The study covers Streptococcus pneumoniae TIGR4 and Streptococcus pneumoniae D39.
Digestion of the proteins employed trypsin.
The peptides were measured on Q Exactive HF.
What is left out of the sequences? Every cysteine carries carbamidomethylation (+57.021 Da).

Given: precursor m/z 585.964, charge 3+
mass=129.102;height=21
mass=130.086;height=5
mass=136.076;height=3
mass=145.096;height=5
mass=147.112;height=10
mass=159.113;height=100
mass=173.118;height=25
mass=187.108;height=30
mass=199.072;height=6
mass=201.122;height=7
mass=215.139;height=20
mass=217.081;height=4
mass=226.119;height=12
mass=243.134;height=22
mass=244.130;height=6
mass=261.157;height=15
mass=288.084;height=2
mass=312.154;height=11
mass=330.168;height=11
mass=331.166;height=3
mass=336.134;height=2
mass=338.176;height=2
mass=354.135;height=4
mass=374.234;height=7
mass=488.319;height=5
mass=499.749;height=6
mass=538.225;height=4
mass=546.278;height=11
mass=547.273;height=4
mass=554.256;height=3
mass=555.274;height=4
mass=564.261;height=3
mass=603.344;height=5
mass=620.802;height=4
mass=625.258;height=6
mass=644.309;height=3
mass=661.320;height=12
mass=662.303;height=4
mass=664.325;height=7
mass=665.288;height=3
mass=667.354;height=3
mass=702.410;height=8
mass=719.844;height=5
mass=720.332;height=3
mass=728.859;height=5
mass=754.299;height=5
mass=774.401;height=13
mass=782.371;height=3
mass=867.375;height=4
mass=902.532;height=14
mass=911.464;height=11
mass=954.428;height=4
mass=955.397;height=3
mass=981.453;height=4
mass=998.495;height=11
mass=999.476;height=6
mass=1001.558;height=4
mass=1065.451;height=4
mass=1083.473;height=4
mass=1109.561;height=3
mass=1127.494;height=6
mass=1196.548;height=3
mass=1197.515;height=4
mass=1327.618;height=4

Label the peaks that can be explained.
147.112: y1 +K
261.157: y2 +N
374.234: y3 +L
546.278: y5 +GD
661.320: y6 +D
331.166: y6(2+)
774.401: y7 +L
911.464: y8 +H
998.495: y9 +S
499.749: y9(2+)
564.261: y10(2+) +E
620.802: y11(2+) +I
664.325: y12(2+) +S
728.859: y13(2+) +E
187.108: b2 +SV
129.102: y1-H2O
130.086: y1-NH3
244.130: y2-NH3
981.453: y9-NH3
555.274: y10-H2O(2+)
719.844: y13-H2O(2+)
720.332: y13-NH3(2+)
159.113: a2
199.072: int(ES-H2O)
201.122: int(SI)
215.139: int(IE-CO)
217.081: int(ES)
243.134: int(IE)
288.084: int(DGD)
312.154: int(IES-H2O)
330.168: int(IES)

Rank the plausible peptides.
SVIESIESHLDGDLNK [99%]

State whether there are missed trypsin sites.
Zero missed sites.